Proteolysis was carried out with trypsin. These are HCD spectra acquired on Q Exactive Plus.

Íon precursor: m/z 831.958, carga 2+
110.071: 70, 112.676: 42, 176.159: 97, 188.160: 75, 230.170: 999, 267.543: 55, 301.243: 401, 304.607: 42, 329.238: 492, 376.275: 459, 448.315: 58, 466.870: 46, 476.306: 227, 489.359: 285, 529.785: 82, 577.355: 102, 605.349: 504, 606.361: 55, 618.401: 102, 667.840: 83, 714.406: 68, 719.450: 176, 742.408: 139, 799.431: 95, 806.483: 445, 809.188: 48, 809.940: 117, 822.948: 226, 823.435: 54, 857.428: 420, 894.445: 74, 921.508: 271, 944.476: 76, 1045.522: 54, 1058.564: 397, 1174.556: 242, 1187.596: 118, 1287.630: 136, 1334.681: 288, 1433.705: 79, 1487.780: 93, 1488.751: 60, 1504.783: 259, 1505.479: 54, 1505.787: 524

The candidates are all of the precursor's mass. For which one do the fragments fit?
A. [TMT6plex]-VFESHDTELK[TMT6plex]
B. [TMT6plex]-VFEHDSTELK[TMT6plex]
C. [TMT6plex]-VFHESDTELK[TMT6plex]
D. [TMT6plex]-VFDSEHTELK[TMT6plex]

The answer is B. b and y ions matched to peaks: 16 for A, 20 for B, 15 for C and 13 for D.

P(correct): 99%
Peak annotations: y1 (376.28); y2 (489.36); y3 (618.40); y4 (719.45); y5 (806.48); y6 (921.51); y7 (1058.56); y7^2+ (529.79); y8 (1187.60); y9 (1334.68); y9^2+ (667.84); b1 (329.24); b2 (476.31); b3 (605.35); b4 (742.41); b5 (857.43); b6 (944.48); b7 (1045.52); b8 (1174.56); b9 (1287.63); a1 (301.24); a2 (448.32); a3 (577.36); parent-H2O^2+ (822.95); parent-NH3^2+ (823.44); imm(H) (110.07); whole tag (230.17)